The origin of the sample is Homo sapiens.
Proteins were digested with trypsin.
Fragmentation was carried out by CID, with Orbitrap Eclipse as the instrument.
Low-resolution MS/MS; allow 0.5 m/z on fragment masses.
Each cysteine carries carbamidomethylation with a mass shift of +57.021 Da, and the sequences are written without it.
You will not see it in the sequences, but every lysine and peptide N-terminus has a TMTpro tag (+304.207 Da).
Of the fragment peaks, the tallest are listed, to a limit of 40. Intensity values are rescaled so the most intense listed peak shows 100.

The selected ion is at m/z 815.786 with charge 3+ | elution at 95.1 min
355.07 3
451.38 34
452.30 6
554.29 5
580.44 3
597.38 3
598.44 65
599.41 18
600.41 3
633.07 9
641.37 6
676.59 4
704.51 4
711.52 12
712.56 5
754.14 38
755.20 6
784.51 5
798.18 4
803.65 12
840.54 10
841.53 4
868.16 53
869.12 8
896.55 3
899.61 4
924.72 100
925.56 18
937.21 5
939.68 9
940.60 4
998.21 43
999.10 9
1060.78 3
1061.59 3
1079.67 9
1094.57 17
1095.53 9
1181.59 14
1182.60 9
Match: VAFDEEVSPEVVEIFK
Est. probability: 0.90
Modified residues: only the fixed ones; Intensity explained: 83%; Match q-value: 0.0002; Source protein: Myotubularin-related protein 13 (SBF2, Q86WG5); Residues: 982-997; Protein's organism: Homo sapiens; Neutral mass: 2444.336 Da; Residues the ladder does not order: V1-V7, P9-E10
Fragment ions: 451.38: y1+, 452.30: y1+ M+1, 580.44: y2-H2O+, 598.44: y2+, 599.41: y2+ M+1, 633.07: y8++, 676.59: y9++, 704.51: b10++, 711.52: y3+, 712.56: y3+ M+1, 754.14: b11++, 803.65: b12++, 840.54: y4+, 841.53: y4+ M+1, 868.16: b13++, 924.72: b14++, 939.68: y5+, 940.60: y5+ M+1, 998.21: b15++, 1094.57: b7+, 1095.53: b7+ M+1, 1181.59: b8+, 1182.60: b8+ M+1